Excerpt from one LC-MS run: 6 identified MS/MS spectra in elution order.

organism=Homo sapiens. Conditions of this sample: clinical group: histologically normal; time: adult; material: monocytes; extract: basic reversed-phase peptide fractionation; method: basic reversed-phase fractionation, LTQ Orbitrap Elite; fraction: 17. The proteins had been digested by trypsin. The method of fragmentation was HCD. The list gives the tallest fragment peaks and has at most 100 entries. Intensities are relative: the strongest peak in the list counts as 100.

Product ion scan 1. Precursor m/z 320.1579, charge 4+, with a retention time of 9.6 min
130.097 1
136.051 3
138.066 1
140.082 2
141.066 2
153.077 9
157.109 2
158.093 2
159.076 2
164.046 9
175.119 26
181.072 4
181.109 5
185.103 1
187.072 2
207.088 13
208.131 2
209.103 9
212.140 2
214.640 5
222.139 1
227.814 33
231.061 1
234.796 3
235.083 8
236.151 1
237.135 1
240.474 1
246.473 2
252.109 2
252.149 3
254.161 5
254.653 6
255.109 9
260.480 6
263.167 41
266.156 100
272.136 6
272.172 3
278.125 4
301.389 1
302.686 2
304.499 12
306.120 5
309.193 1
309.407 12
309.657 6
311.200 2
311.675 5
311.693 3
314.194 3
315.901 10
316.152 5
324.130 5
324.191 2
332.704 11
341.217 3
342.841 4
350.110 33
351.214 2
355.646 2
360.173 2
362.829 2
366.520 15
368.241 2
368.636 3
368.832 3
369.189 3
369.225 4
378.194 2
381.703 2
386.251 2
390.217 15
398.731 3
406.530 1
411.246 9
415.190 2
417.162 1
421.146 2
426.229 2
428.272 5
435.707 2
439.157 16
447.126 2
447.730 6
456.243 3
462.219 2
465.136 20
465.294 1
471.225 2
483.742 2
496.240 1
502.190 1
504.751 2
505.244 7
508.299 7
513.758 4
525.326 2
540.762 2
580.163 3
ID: (carb)-HADDDRPPRR
Chance of being right: 0.99
Taxon: Homo sapiens
Fragment matches: 175.119 -> y1; 428.272 -> y3; 214.640 -> y3²⁺; 525.326 -> y4; 263.167 -> y4²⁺; 341.217 -> y5²⁺; 227.814 -> y5³⁺; 398.731 -> y6²⁺; 266.156 -> y6³⁺; 456.243 -> y7²⁺; 304.499 -> y7³⁺; 513.758 -> y8²⁺; 342.841 -> y8³⁺; 366.520 -> y9³⁺; 181.072 -> b1; 252.109 -> b2; 157.109 -> y1-H2O; 158.093 -> y1-NH3; 314.194 -> y2-NH3; 411.246 -> y3-NH3; 508.299 -> y4-NH3; 254.653 -> y4-NH3²⁺; 332.704 -> y5-NH3²⁺; 390.217 -> y6-NH3²⁺; 447.730 -> y7-NH3²⁺; 504.751 -> y8-H2O²⁺; 505.244 -> y8-NH3²⁺; 540.762 -> y9-NH3²⁺; 368.636 -> b6-NH3²⁺; 417.162 -> b7-NH3²⁺; 153.077 -> a1; 315.901 -> prec-NH3⁴⁺; 159.076 -> internal AD-CO; 187.072 -> internal AD; 231.061 -> internal DD; 254.161 -> internal RP; 272.136 -> internal DR; 351.214 -> internal RPP; 369.189 -> internal DRP; 502.190 -> internal DDDR; 316.152 -> prec-NH3⁴⁺+i

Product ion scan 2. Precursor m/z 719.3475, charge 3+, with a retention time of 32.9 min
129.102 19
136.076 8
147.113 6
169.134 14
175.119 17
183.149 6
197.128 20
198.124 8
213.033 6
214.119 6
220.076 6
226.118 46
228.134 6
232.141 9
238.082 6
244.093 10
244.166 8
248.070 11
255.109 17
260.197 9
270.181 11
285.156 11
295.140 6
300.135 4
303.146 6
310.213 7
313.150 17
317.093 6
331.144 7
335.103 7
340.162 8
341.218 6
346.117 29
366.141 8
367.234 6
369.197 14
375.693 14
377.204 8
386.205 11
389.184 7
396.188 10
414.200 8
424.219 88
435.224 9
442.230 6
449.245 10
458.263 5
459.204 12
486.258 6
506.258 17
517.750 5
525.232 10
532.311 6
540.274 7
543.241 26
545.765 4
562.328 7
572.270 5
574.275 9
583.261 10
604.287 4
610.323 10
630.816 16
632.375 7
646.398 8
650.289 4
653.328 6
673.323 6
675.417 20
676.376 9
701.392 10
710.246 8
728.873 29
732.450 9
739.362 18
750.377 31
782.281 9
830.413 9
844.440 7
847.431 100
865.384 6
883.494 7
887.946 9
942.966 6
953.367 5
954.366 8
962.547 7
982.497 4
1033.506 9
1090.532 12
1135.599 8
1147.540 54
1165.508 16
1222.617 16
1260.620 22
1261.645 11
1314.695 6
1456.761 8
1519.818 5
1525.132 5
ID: (carb)-NPQSTEPVLGGGEPPFHGHR
Chance of being right: 0.99
Taxon: Homo sapiens
Fragment matches: 175.119 -> y1; 369.197 -> y3; 506.258 -> y4; 653.328 -> y5; 750.377 -> y6; 375.693 -> y6²⁺; 847.431 -> y7; 424.219 -> y7²⁺; 1033.506 -> y9; 1090.532 -> y10; 545.765 -> y10²⁺; 1147.540 -> y11; 574.275 -> y11²⁺; 1260.620 -> y12; 630.816 -> y12²⁺; 1456.761 -> y14; 728.873 -> y14²⁺; 255.109 -> b2; 830.413 -> y7-NH3; 942.966 -> y18-NH3²⁺; 238.082 -> b2-NH3; 366.141 -> b3-NH3; 169.134 -> internal PV-CO; 197.128 -> internal PV; 198.124 -> internal PQ-CO; 226.118 -> internal PQ; 228.134 -> internal LGG; 244.093 -> internal GGE; 270.181 -> internal VLG; 285.156 -> internal LGGG; 295.140 -> internal PQS-H2O; 310.213 -> internal PVL; 313.150 -> internal PQS; 367.234 -> internal PVLG; 414.200 -> internal PQST; 543.241 -> internal PQSTE; 673.323 -> internal PPFHGH

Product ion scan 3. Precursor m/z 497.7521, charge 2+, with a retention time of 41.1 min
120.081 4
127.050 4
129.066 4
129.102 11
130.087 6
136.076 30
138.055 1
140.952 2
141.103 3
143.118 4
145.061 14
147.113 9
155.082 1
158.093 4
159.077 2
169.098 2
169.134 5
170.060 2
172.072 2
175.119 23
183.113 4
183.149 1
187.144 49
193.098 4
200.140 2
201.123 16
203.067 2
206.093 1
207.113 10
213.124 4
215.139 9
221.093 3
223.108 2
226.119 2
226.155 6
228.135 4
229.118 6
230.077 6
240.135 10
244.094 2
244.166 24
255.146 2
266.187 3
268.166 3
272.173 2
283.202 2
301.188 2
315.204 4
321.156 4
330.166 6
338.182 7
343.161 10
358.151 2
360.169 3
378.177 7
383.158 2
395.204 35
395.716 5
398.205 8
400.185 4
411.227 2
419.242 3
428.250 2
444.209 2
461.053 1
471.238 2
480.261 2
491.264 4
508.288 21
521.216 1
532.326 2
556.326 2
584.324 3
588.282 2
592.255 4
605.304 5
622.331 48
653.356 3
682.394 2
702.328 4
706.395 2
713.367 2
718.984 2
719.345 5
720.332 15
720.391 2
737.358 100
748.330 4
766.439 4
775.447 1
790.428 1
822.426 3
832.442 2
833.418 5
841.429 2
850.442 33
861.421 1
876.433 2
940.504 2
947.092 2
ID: (carb)-TLDNLGYR
Chance of being right: 0.99
Taxon: Homo sapiens
Fragment matches: 175.119 -> y1; 338.182 -> y2; 395.204 -> y3; 508.288 -> y4; 622.331 -> y5; 737.358 -> y6; 850.442 -> y7; 145.061 -> b1; 158.093 -> y1-NH3; 321.156 -> y2-NH3; 378.177 -> y3-NH3; 491.264 -> y4-NH3; 605.304 -> y5-NH3; 719.345 -> y6-H2O; 720.332 -> y6-NH3; 833.418 -> y7-NH3; 240.135 -> b2-H2O; 193.098 -> internal GY-CO; 200.140 -> internal NL-CO; 201.123 -> internal LD-CO; 221.093 -> internal GY; 228.135 -> internal NL; 229.118 -> internal LD; 230.077 -> internal DN; 343.161 -> internal LDN; 400.185 -> internal DNLG; 136.076 -> immonium Y

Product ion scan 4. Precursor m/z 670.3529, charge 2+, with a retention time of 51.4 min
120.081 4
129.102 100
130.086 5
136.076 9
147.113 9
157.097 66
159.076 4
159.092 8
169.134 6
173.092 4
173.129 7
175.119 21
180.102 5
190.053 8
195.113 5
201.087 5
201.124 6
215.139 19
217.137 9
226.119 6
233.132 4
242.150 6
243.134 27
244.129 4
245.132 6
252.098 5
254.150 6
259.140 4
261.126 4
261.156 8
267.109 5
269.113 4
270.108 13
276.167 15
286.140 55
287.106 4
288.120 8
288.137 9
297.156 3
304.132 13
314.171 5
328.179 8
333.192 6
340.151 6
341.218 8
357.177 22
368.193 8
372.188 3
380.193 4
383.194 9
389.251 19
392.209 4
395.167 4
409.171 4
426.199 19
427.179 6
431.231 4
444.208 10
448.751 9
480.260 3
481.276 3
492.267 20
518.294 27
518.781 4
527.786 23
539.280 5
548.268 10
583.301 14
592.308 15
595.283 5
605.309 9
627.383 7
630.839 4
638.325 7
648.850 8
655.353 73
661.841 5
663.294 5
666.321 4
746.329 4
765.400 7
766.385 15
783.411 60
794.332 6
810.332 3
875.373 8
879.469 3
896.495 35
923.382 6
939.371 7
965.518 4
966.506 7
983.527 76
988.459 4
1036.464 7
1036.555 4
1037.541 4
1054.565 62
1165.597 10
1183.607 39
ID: (carb)-IEASLQHEITR
Chance of being right: 0.99
Taxon: Homo sapiens
Fragment matches: 175.119 -> y1; 276.167 -> y2; 389.251 -> y3; 518.294 -> y4; 655.353 -> y5; 328.179 -> y5²⁺; 783.411 -> y6; 392.209 -> y6²⁺; 896.495 -> y7; 448.751 -> y7²⁺; 983.527 -> y8; 492.267 -> y8²⁺; 1054.565 -> y9; 527.786 -> y9²⁺; 1183.607 -> y10; 592.308 -> y10²⁺; 157.097 -> b1; 286.140 -> b2; 357.177 -> b3; 444.208 -> b4; 583.301 -> b10²⁺; 259.140 -> y2-NH3; 638.325 -> y5-NH3; 765.400 -> y6-H2O; 766.385 -> y6-NH3; 879.469 -> y7-NH3; 965.518 -> y8-H2O; 966.506 -> y8-NH3; 1036.555 -> y9-H2O; 1037.541 -> y9-NH3; 518.781 -> y9-H2O²⁺; 426.199 -> b4-H2O; 539.280 -> b5-H2O; 129.102 -> a1; 661.841 -> prec-NH3²⁺; 159.076 -> internal AS; 173.092 -> internal EA-CO; 173.129 -> internal SL-CO; 201.087 -> internal EA; 201.124 -> internal SL; 215.139 -> internal IT; 242.150 -> internal LQ; 243.134 -> internal EI; 267.109 -> internal HE; 270.108 -> internal EAS-H2O; 288.120 -> internal EAS; 380.193 -> internal HEI; 395.167 -> internal QHE

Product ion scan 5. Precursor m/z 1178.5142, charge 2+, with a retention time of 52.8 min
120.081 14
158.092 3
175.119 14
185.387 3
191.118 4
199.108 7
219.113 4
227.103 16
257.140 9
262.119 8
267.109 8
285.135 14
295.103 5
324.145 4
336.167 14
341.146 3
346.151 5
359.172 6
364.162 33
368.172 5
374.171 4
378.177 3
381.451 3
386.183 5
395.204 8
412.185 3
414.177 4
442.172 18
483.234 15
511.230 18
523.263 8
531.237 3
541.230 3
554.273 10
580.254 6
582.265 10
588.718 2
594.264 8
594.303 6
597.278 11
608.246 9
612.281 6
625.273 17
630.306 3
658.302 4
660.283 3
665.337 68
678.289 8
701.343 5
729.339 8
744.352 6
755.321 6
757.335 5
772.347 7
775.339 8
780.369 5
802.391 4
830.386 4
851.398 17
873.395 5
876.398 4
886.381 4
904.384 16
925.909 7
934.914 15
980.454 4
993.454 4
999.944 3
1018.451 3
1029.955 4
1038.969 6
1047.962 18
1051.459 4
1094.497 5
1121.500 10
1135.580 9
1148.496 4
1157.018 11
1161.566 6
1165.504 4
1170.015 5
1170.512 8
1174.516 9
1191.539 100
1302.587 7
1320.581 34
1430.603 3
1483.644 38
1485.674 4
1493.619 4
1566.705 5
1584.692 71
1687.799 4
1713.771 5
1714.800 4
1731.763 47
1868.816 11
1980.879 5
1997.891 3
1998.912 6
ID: (carb)-AFPEHFTYEPNEADAAQGYR
Chance of being right: 0.99
Taxon: Homo sapiens
Fragment matches: 175.119 -> y1; 395.204 -> y3; 523.263 -> y4; 594.303 -> y5; 665.337 -> y6; 780.369 -> y7; 851.398 -> y8; 1191.539 -> y11; 1320.581 -> y12; 1483.644 -> y13; 1584.692 -> y14; 1731.763 -> y15; 1868.816 -> y16; 934.914 -> y16²⁺; 1047.962 -> y18²⁺; 1121.500 -> y19²⁺; 262.119 -> b2; 359.172 -> b3; 625.273 -> b5; 772.347 -> b6; 873.395 -> b7; 1165.504 -> b9; 158.092 -> y1-NH3; 378.177 -> y3-NH3; 1174.516 -> y11-NH3; 925.909 -> y16-H2O²⁺; 1018.451 -> b8-H2O; 597.278 -> a5; 744.352 -> a6; 1170.015 -> prec-NH3²⁺; 199.108 -> internal PE-CO; 227.103 -> internal PE; 257.140 -> internal HF-CO; 267.109 -> internal EH; 285.135 -> internal HF; 341.146 -> internal EPN; 346.151 -> internal PEH-H2O; 364.162 -> internal PEH; 368.172 -> internal HFT-H2O; 374.171 -> internal FPE; 386.183 -> internal HFT; 412.185 -> internal FTY; 414.177 -> internal EHF; 511.230 -> internal FPEH; 541.230 -> internal FTYE; 612.281 -> internal PEHFT; 775.339 -> internal PEHFTY; 120.081 -> immonium F; 1170.512 -> prec-NH3²⁺+i

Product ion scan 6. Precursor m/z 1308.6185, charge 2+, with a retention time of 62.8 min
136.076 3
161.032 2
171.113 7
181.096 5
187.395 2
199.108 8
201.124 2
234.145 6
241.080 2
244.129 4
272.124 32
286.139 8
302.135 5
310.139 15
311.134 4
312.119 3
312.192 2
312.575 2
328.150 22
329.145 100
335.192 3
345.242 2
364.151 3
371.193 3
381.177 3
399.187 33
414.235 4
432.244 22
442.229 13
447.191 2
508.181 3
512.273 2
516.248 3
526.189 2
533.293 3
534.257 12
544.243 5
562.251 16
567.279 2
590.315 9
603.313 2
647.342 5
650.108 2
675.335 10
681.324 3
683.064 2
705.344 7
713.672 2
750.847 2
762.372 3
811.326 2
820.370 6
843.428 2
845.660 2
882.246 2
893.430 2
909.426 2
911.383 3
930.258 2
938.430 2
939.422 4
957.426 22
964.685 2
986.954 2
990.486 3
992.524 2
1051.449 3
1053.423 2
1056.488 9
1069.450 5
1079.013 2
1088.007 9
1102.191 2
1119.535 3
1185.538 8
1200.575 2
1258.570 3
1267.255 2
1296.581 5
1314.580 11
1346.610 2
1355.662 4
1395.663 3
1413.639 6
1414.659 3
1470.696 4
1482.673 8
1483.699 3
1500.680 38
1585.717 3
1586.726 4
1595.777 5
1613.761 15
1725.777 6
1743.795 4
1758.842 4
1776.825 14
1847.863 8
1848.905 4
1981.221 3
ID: (carb)-DLGLPTEAYISVEEVHDDGTPTSK
Chance of being right: 0.99
Taxon: Homo sapiens
Fragment matches: 234.145 -> y2; 335.192 -> y3; 432.244 -> y4; 533.293 -> y5; 590.315 -> y6; 705.344 -> y7; 820.370 -> y8; 957.426 -> y9; 1056.488 -> y10; 1185.538 -> y11; 1314.580 -> y12; 1413.639 -> y13; 1500.680 -> y14; 750.847 -> y14²⁺; 1613.761 -> y15; 1776.825 -> y16; 1847.863 -> y17; 1088.007 -> y20²⁺; 272.124 -> b2; 329.145 -> b3; 442.229 -> b4; 414.235 -> y4-H2O; 939.422 -> y9-H2O; 1296.581 -> y12-H2O; 1482.673 -> y14-H2O; 311.134 -> b3-H2O; 244.129 -> a2; 171.113 -> internal LG; 181.096 -> internal PT-H2O; 199.108 -> internal PT; 201.124 -> internal IS; 286.139 -> internal PTS; 302.135 -> internal TEA; 310.139 -> internal PTE-H2O; 312.192 -> internal LPT; 328.150 -> internal PTE; 364.151 -> internal EAY; 399.187 -> internal PTEA; 562.251 -> internal PTEAY; 675.335 -> internal PTEAYI; 136.076 -> immonium Y